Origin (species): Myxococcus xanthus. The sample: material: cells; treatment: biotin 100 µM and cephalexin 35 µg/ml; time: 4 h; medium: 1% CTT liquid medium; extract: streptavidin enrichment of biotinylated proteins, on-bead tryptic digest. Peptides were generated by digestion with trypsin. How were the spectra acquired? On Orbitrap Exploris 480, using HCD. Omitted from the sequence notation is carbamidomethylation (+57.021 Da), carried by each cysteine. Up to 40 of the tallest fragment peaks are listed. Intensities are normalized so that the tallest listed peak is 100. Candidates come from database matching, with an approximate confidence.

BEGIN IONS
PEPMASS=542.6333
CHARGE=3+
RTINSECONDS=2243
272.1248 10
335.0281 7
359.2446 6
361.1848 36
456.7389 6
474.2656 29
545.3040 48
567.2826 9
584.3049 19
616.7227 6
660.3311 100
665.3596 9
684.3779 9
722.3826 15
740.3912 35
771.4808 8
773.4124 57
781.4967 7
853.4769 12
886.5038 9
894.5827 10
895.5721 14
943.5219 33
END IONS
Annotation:
- 272.1248: internal VGD
- 361.1848: y3
- 474.2656: y4
- 545.3040: y5
- 567.2826: b6-NH3
- 584.3049: b6
- 660.3311: y6
- 665.3596: b7-H2O
- 722.3826: b8-H2O
- 740.3912: b8
- 773.4124: y7
- 853.4769: b9
- 886.5038: y8
- 943.5219: y9
Interpretation: QLVGDAVGLLDALGER
P(correct): 0.99
Monoisotopic mass: 1624.8784 Da
Share of listed intensity explained: 85%
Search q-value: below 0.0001
From protein: Epoxide hydrolase (MXAN_1644, Q1DBS7)
Residues: 78-93
Taxon: Myxococcus xanthus